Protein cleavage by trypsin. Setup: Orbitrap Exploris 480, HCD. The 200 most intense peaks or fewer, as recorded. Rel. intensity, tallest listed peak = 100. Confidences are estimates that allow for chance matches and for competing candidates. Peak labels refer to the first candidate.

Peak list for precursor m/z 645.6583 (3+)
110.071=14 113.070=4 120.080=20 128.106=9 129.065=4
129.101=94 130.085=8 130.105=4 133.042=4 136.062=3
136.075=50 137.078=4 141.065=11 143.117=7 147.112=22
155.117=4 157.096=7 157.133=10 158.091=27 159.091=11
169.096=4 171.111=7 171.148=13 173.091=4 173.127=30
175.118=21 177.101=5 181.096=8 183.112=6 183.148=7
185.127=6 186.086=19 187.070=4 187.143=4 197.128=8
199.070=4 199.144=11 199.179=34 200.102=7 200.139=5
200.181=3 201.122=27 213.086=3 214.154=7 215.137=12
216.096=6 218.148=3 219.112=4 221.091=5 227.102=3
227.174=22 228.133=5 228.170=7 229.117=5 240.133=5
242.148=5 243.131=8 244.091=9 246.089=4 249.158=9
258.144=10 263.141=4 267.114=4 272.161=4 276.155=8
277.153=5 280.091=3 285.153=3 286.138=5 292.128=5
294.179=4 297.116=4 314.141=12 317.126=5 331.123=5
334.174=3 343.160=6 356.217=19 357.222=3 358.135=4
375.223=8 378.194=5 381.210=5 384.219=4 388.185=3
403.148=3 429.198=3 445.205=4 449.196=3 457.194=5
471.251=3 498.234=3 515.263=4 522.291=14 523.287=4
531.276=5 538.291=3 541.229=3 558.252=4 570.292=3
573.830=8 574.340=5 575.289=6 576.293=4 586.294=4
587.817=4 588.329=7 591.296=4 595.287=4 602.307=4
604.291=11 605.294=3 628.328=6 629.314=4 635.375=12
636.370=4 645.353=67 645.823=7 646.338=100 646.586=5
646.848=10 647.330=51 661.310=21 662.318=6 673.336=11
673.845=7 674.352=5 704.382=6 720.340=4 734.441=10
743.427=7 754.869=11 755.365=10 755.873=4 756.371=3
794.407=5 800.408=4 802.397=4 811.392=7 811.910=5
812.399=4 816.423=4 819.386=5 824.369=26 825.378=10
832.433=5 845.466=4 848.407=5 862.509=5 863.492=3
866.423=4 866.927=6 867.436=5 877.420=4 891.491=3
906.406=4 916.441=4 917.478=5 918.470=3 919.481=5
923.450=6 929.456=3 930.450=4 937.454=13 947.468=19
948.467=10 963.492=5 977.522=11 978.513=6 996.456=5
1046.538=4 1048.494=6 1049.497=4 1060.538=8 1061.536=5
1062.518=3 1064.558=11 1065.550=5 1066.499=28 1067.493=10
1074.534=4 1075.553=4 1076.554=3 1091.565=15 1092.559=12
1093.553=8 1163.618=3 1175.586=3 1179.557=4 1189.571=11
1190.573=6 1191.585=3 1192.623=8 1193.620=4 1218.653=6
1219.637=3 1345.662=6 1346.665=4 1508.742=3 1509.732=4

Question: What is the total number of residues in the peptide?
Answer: The peptide is 17 residues long.

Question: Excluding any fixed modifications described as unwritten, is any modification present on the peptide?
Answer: None.

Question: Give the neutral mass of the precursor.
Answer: (m/z − 1.00728) × 3 = 1933.953 Da.

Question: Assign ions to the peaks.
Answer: {"110.071": "imm. H", "120.080": "imm. F", "129.101": "y(1)-H2O", "130.085": "y(1)-NH3", "130.105": "y(1)-H2O iso1", "136.075": "imm. Y", "137.078": "imm. Y iso1", "147.112": "y(1)", "158.091": "a(2)", "186.086": "b(2)", "277.153": "y(2)-NH3", "286.138": "GVE internal", "294.179": "y(2)", "297.116": "b(3)-NH3", "314.141": "b(3)", "334.174": "LYG internal", "381.210": "y(3)", "575.289": "y(5)", "576.293": "y(5) iso1", "586.294": "y(10)-H2O^2", "595.287": "y(10)^2", "673.336": "y(12)^2", "754.869": "y(13)^2", "755.365": "y(13)^2 iso1", "755.873": "y(13)^2 iso2", "756.371": "y(13)^2 iso3", "802.397": "y(14)-H2O^2", "832.433": "y(7)", "866.423": "y(15)-H2O^2", "866.927": "y(15)-NH3^2", "867.436": "y(15)-NH3^2 iso1", "929.456": "y(8)-H2O", "1060.538": "y(9)", "1061.536": "y(9) iso1", "1189.571": "y(10)", "1190.573": "y(10) iso1", "1191.585": "y(10) iso2", "1345.662": "y(12)", "1346.665": "y(12) iso1", "1508.742": "y(13)"}

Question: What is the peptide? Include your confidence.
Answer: NAQLYGVEIDKEGHSFK
ID confidence: 0.99

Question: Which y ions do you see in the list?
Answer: y1, y2, y3, y5, y7, y9, y10, y12 and y13.